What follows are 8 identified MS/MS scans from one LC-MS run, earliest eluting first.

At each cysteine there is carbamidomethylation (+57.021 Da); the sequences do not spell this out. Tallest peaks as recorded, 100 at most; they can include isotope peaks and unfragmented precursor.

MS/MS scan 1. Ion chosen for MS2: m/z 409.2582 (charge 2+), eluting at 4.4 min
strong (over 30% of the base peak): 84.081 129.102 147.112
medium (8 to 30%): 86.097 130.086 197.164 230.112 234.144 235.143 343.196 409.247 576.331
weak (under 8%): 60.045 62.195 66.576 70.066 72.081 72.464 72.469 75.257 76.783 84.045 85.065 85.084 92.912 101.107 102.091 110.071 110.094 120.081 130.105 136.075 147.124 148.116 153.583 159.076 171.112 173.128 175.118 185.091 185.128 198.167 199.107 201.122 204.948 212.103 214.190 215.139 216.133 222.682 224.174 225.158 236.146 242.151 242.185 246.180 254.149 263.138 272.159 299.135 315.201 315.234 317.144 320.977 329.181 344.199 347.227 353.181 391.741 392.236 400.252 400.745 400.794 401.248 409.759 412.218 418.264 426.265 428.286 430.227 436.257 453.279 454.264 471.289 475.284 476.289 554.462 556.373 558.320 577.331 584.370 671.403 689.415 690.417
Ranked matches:
1. KLTGAISK, secure
Bond coverage: 7 of 7
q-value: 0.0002
Precursor neutral mass: 816.502 Da
Fragment assignments: 84.08 -> K-NH3 immonium | 129.10 -> y1-H2O | 147.11 -> y1 | 86.10 -> L/I immonium | 234.14 -> y2 | 576.33 -> y6 | 130.09 -> y1-NH3 | 343.20 -> internal LTGA | 230.11 -> internal TGA | 101.11 -> a1 | 216.13 -> y2-H2O | 689.42 -> y7 | 347.23 -> y3 | 130.11 -> y1-H2O isotope | 475.28 -> y5 | 400.75 -> parent-NH3^2 | 577.33 -> y6 isotope | 242.19 -> b2 | 85.08 -> K-NH3 immonium isotope | 454.26 -> b5-NH3 | 225.16 -> b2-NH3 | 690.42 -> y7 isotope | 584.37 -> b6 | 471.29 -> b5 | 401.25 -> parent-NH3^2 isotope | 60.05 -> S immonium | 224.17 -> b2-H2O | 558.32 -> y6-H2O | 418.26 -> y4 | 344.20 -> internal LTGA isotope | 671.40 -> b7 | 329.18 -> internal GAIS | 254.15 -> internal LTG-H2O | 148.12 -> y1 isotope | 400.25 -> b4 | 453.28 -> b5-H2O | 201.12 -> y4-NH3^2 | 212.10 -> internal TGA-H2O | 214.19 -> a2 | 315.23 -> a3 | 476.29 -> y5 isotope | 272.16 -> internal LTG

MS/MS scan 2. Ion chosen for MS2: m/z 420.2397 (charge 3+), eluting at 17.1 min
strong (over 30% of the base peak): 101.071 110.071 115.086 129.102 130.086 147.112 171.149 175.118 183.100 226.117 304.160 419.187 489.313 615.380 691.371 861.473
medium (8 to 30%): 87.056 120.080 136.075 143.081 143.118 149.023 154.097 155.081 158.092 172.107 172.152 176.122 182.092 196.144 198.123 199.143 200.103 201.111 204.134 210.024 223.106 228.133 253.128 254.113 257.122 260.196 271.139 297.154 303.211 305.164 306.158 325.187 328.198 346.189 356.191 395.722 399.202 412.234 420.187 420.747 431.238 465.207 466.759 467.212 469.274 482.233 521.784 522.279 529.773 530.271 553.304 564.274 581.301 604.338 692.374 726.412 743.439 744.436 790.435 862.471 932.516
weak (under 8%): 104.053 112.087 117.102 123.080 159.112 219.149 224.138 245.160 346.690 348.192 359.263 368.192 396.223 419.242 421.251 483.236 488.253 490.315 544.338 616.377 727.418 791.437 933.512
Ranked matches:
1. VVQAAVSDSVKR, secure
Bond coverage: 9 of 11
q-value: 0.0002
Precursor neutral mass: 1257.697 Da
Fragment assignments: 171.15 -> a2 | 175.12 -> y1 | 691.37 -> y6 | 101.07 -> Q immonium | 489.31 -> y4 | 861.47 -> y8 | 692.37 -> y6 isotope | 199.14 -> b2 | 790.44 -> y7 | 521.78 -> y10-H2O^2 | 346.19 -> y6^2 | 522.28 -> y10-NH3^2 | 604.34 -> y5 | 395.72 -> y7^2 | 932.52 -> y9 | 172.15 -> a2 isotope | 271.14 -> internal QAA | 431.24 -> y8^2 | 862.47 -> y8 isotope | 158.09 -> y1-NH3 | 176.12 -> y1 isotope | 303.21 -> y2 | 469.27 -> b5 | 466.76 -> y9^2 | 396.22 -> y7^2 isotope | 245.16 -> y4^2 | 490.32 -> y4 isotope | 346.69 -> y6^2 isotope | 791.44 -> y7 isotope | 112.09 -> R-NH3 immonium | 933.51 -> y9 isotope

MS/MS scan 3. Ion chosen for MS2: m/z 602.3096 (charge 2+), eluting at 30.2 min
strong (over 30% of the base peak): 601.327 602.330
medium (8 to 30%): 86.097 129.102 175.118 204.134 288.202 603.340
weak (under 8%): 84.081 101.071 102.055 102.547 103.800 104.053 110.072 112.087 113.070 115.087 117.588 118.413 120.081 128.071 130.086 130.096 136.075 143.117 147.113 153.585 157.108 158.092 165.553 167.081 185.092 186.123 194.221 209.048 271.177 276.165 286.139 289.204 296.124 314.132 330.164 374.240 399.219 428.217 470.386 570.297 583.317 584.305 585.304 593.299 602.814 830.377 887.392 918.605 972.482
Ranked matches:
1. RGGLGEMEGIGK, probable
Bond coverage: 5 of 11
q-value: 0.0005
Precursor neutral mass: 1202.605 Da
Fragment assignments: 204.13 -> y2 | 86.10 -> L/I immonium | 129.10 -> y1-H2O | 84.08 -> K-NH3 immonium | 147.11 -> y1 | 972.48 -> y10-H2O | 887.39 -> b9 | 112.09 -> R-NH3 immonium | 570.30 -> b6 | 130.09 -> y1-NH3 | 186.12 -> y2-H2O | 374.24 -> y4 | 830.38 -> b8 | 102.06 -> E immonium | 593.30 -> parent-H2O^2 | 104.05 -> M immonium

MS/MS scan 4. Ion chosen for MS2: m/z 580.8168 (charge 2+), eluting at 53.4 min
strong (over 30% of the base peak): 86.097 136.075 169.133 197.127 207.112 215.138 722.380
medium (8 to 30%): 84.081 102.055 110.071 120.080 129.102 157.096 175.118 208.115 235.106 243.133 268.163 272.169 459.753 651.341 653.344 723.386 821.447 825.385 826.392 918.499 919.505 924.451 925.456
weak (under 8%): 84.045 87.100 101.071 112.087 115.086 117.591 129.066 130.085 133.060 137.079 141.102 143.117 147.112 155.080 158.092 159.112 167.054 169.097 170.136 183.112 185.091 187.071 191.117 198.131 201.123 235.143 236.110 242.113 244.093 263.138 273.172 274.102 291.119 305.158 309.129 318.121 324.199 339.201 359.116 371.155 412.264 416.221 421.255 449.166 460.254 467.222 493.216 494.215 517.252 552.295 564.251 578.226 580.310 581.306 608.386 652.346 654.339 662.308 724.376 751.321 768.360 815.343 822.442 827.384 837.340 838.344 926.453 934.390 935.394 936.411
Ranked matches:
1. LEPVAALRYE, secure
Bond coverage: 5 of 9
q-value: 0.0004
Precursor neutral mass: 1159.619 Da
Fragment assignments: 86.10 -> L/I immonium | 722.38 -> y6 | 136.08 -> Y immonium | 215.14 -> a2 | 918.50 -> y8 | 821.45 -> y7 | 723.39 -> y6 isotope | 651.34 -> y5 | 243.13 -> b2 | 919.51 -> y8 isotope | 102.06 -> E immonium | 459.75 -> y8^2 | 268.16 -> internal PVA | 84.05 -> E-H2O immonium | 112.09 -> R-NH3 immonium | 137.08 -> Y immonium isotope | 339.20 -> internal PVAA | 87.10 -> L/I immonium isotope | 467.22 -> y3 | 652.35 -> y5 isotope | 460.25 -> y8^2 isotope | 608.39 -> internal PVAALR | 412.26 -> internal AALR
Further peaks fit a co-eluting peptide: AYVGDTMVFR [z=2] - 175.12 -> y1 | 235.11 -> b2 | 421.26 -> y3 | 552.30 -> y4 | 653.34 -> y5 | 825.39 -> y7 | 924.45 -> y8

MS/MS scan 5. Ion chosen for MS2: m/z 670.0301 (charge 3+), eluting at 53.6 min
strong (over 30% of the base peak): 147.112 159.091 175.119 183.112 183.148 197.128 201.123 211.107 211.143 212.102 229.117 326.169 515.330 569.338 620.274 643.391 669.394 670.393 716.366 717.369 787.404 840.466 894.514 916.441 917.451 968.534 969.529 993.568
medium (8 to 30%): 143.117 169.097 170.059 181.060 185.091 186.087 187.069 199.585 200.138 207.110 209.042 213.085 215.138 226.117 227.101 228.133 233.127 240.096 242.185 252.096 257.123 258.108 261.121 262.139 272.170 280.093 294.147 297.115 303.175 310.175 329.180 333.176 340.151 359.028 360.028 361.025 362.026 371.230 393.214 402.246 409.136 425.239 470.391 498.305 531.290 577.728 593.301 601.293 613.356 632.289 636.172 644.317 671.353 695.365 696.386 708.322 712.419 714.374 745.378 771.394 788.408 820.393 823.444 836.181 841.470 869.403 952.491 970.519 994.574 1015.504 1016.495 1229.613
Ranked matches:
1. AKAGAVAPLDVVEAGQEVQR, secure
Bond coverage: 13 of 19
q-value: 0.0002
Precursor neutral mass: 2007.068 Da
Fragment assignments: 175.12 -> y1 | 716.37 -> y6 | 916.44 -> y8 | 787.40 -> y7 | 326.17 -> internal PLD | 183.11 -> b2-NH3 | 894.51 -> b10 | 569.34 -> b7 | 993.57 -> b11 | 717.37 -> y6 isotope | 917.45 -> y8 isotope | 1229.61 -> y11 | 788.41 -> y7 isotope | 1015.50 -> y9 | 498.31 -> b6 | 402.25 -> y3 | 228.13 -> internal GAV | 258.11 -> internal EAG | 257.12 -> internal AGQ | 994.57 -> b11 isotope | 200.14 -> b2 | 425.24 -> internal PLDV | 531.29 -> y4 | 240.10 -> internal EAG-H2O | 303.18 -> y2

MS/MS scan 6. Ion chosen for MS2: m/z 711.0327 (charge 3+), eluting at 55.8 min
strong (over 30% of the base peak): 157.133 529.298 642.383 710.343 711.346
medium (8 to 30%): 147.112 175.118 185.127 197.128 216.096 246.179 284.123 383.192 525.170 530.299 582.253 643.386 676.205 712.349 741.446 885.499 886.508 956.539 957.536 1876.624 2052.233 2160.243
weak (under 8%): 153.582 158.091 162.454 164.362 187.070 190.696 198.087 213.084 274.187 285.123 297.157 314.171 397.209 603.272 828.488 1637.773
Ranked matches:
1. AIETNSGSTTGGVAGSVLPGEVK, probable
Bond coverage: 10 of 22
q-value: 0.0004
Precursor neutral mass: 2130.076 Da
Fragment assignments: 529.30 -> y5 | 157.13 -> a2 | 642.38 -> y6 | 956.54 -> y10 | 885.50 -> y9 | 530.30 -> y5 isotope | 383.19 -> internal PGEV | 284.12 -> internal PGE | 246.18 -> y2 | 185.13 -> b2 | 957.54 -> y10 isotope | 741.45 -> y7 | 147.11 -> y1 | 886.51 -> y9 isotope | 643.39 -> y6 isotope | 216.10 -> internal TN | 198.09 -> internal TN-H2O | 828.49 -> y8 | 397.21 -> b4-H2O | 314.17 -> b3 | 187.07 -> internal GE

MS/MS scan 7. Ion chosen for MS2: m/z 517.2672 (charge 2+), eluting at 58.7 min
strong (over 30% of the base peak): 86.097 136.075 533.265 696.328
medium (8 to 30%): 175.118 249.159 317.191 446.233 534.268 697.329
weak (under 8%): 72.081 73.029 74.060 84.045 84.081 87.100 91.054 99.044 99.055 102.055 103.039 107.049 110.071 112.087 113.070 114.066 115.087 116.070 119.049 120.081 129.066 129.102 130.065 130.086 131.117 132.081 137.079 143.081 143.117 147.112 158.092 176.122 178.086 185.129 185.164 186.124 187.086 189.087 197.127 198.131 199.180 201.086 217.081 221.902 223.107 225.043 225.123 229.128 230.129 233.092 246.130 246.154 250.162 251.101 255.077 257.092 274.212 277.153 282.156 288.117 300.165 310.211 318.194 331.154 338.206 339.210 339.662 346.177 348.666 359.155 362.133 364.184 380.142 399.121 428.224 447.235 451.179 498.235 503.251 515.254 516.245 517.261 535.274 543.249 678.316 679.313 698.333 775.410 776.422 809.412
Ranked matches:
1. (pyro)-QLLYSEAAR, secure
Bond coverage: 7 of 8
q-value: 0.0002
Precursor neutral mass: 1032.520 Da
Fragment assignments: 86.10 -> L/I immonium | 136.08 -> Y immonium | 533.27 -> y5 | 696.33 -> y6 | 175.12 -> y1 | 317.19 -> y3 | 446.23 -> y4 | 534.27 -> y5 isotope | 249.16 -> internal LY-CO | 697.33 -> y6 isotope | 197.13 -> a2 | 137.08 -> Y immonium isotope | 338.21 -> b3 | 288.12 -> internal SEA | 158.09 -> y1-NH3 | 246.15 -> y2 | 87.10 -> L/I immonium isotope | 229.13 -> y2-NH3 | 300.17 -> y3-NH3 | 251.10 -> internal YS | 678.32 -> y6-H2O | 223.11 -> internal YS-CO | 515.25 -> y5-H2O | 225.12 -> b2 | 310.21 -> a3 | 217.08 -> internal SE | 809.41 -> y7 | 447.24 -> y4 isotope | 112.09 -> R-NH3 immonium | 679.31 -> y6-H2O isotope | 277.15 -> internal LY | 428.22 -> y4-H2O | 115.09 -> internal AA-CO | 84.05 -> a1 | 233.09 -> internal YS-H2O | 318.19 -> y3 isotope | 102.06 -> E immonium | 359.16 -> internal SEAA | 362.13 -> internal YSE-H2O | 339.66 -> y6-H2O^2 | 250.16 -> internal LY-CO isotope | 176.12 -> y1 isotope | 230.13 -> y2-NH3 isotope | 143.08 -> internal AA | 189.09 -> internal SE-CO | 380.14 -> internal YSE | 698.33 -> y6 2nd isotope | 364.18 -> internal LYS | 535.27 -> y5 2nd isotope | 201.09 -> internal EA | 348.67 -> y6^2 | 451.18 -> internal YSEA | 339.21 -> b3 isotope | 198.13 -> a2 isotope | 346.18 -> internal LYS-H2O

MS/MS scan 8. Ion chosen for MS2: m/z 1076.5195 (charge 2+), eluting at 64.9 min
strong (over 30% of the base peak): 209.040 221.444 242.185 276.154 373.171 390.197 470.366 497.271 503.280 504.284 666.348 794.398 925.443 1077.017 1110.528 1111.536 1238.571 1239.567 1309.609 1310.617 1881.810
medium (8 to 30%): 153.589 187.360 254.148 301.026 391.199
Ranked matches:
1. GTLKDEAQAGAGQMGAYLNEK, probable
Bond coverage: 9 of 20
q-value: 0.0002
Precursor neutral mass: 2151.024 Da
Fragment assignments: 390.20 -> y3 | 1309.61 -> y13 | 503.28 -> y4 | 1238.57 -> y12 | 666.35 -> y5 | 276.15 -> y2 | 1310.62 -> y13 isotope | 794.40 -> y7 | 242.19 -> internal LK | 1110.53 -> y10 | 925.44 -> y8 | 504.28 -> y4 isotope | 373.17 -> y3-NH3 | 1239.57 -> y12 isotope | 497.27 -> b5-H2O | 1111.54 -> y10 isotope | 391.20 -> y3 isotope | 254.15 -> b3-H2O

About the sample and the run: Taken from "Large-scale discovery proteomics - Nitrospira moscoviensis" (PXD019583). Taxonomy: Nitrospira moscoviensis. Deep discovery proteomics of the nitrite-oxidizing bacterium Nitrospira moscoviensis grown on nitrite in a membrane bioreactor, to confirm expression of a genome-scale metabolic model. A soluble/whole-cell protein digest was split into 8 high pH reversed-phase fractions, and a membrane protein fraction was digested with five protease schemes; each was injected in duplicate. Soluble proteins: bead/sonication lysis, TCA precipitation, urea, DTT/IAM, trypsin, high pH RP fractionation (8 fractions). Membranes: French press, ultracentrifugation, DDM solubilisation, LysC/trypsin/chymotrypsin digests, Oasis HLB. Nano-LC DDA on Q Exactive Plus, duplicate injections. The digesting enzyme was trypsin.